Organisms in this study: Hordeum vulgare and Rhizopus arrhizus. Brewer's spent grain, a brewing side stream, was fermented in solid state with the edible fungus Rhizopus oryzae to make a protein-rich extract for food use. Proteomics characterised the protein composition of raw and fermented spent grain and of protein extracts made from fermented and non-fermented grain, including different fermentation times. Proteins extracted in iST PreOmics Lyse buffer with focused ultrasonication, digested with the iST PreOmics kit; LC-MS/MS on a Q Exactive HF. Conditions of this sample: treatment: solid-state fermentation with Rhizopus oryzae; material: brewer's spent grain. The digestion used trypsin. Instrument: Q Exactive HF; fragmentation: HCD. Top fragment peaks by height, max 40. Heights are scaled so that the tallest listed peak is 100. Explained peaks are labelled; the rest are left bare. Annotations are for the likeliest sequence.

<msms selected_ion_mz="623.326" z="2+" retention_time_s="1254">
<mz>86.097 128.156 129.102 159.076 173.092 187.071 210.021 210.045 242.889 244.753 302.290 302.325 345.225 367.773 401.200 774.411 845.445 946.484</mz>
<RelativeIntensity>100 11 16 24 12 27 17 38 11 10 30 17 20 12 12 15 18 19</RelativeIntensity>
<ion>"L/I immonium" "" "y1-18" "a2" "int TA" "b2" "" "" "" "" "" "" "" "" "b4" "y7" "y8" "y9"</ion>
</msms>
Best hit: DALTAANSNLQK - 90%
Mods: none | Calculated mass: 1244.6361 Da | Cleavages seen: 4 of 11 | Order taken from the database: D1-A2, A6-K12